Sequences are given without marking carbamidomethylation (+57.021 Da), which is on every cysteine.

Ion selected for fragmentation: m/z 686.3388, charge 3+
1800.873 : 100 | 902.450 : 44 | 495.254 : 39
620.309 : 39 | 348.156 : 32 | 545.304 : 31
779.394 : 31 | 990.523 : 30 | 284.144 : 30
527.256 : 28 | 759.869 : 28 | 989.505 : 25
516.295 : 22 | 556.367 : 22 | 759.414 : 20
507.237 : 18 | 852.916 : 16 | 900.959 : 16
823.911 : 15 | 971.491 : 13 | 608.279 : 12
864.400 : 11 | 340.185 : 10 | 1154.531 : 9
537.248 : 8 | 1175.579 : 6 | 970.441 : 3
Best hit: AGAGPGAGSGAAGSVSGSSDGKPVR (prob. 0.90)
PTMs: none
Elemental formula: C82H137N29O33
Theoretical neutral mass: 2055.9934 Da
Precursor mass error: +0.6 ppm
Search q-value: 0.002
Protein: Selenide, water dikinase (CHLRE_13g562501v5, A0A2K3CZ09)
Cleavage: one end was not made by the enzyme
Stretches of unproven order: A1-G4, P5-G6, A7-G8, S9-G13, S14-V15, S16-D20, G21-R25
Annotated peaks: 495.254: y10^2, 556.367: y5, 608.279: b9-H2O, 759.869: y17^2, 779.394: y18-H2O^2, 823.911: y19^2, 864.400: b13-H2O, 900.959: y21^2, 971.491: y10-H2O, 989.505: y10, 1175.579: y12, 1800.873: y21

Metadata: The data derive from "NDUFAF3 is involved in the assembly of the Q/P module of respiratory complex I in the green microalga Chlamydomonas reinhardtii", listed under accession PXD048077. Sampled organism(s): Chlamydomonas reinhardtii. Sample details: material: purified mitochondria; extract: immunoprecipitation eluate. Proteolysis was carried out with trypsin. These spectra were measured on Q Exactive.